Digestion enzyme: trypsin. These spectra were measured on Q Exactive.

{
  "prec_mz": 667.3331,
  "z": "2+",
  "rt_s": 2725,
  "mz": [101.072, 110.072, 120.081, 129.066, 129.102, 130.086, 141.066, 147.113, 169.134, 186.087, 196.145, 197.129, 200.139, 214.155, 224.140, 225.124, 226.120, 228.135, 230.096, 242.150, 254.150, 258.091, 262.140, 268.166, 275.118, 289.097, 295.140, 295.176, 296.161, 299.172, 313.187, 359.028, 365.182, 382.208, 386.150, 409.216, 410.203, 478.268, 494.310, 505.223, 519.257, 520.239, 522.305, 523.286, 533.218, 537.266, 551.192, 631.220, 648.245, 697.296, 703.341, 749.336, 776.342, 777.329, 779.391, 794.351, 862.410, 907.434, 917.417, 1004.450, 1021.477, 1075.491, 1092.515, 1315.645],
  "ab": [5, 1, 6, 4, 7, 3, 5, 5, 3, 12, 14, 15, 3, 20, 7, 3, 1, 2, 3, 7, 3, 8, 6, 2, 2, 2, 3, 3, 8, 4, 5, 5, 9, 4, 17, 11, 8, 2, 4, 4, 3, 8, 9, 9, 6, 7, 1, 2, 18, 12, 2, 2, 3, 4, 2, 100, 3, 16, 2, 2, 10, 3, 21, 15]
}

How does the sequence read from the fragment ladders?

The precursor sits at m/z 667.3331 with charge 2+, so the neutral mass is 1332.652 Da.

y ladder as read from the C-terminus, with water plus a proton (19.018) as the base:
y1 147.113: +128.095 = K
y2 262.140: +115.027 = D
y4 537.266: +275.126 = a mass that would fit F + Q, or K + M(+15.99)
y5 697.296: +160.030 = C(+57.02)
y6 794.351: +97.055 = P
y7 907.434: +113.083 = L/I
y8 1021.477: +114.043 = N
y9 1092.515: +71.038 = A
Delta mass, final y ion to intact peptide (MH+): 241.14 = a mass that would fit L/I + Q

From the N-terminus, the b series, with one proton (1.007) as its origin:
b2 242.150: +241.143 = a mass that would fit L/I + Q
b3 313.187: +71.037 = A

Together the steps give {241.143}ANLPC[Carbamidomethyl]{275.126}DK, with each open stretch written as its mass. Any L could be I.

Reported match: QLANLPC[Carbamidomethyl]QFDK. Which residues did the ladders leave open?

Gap 241.143 -> QL (241.143)
Gap 275.126 -> QF (275.127)
Whole peptide: calculated 1332.650 Da, measured 1332.652.

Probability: 99%
Peak annotations: 147.113 = y1; 262.140 = y2; 537.266 = y4; 697.296 = y5; 794.351 = y6; 907.434 = y7; 1021.477 = y8; 1092.515 = y9; 242.150 = b2; 313.187 = b3; 129.102 = y1-H2O; 130.086 = y1-NH3; 519.257 = y4-H2O; 520.239 = y4-NH3; 776.342 = y6-H2O; 777.329 = y6-NH3; 1004.450 = y8-NH3; 1075.491 = y9-NH3; 224.140 = b2-H2O; 225.124 = b2-NH3; 295.176 = b3-H2O; 296.161 = b3-NH3; 410.203 = b4-NH3; 522.305 = b5-H2O; 523.286 = b5-NH3; 779.391 = b7-H2O; 101.072 = a1; 214.155 = a2; 186.087 = internal AN; 200.139 = internal NL-CO; 228.135 = internal NL; 230.096 = internal PC[Carbamidomethyl]-CO; 258.091 = internal PC[Carbamidomethyl]; 289.097 = internal C[Carbamidomethyl]Q; 299.172 = internal LAN; 386.150 = internal PC[Carbamidomethyl]Q; 533.218 = internal PC[Carbamidomethyl]QF; 551.192 = internal C[Carbamidomethyl]QFD; 648.245 = internal PC[Carbamidomethyl]QFD; 120.081 = imm(F)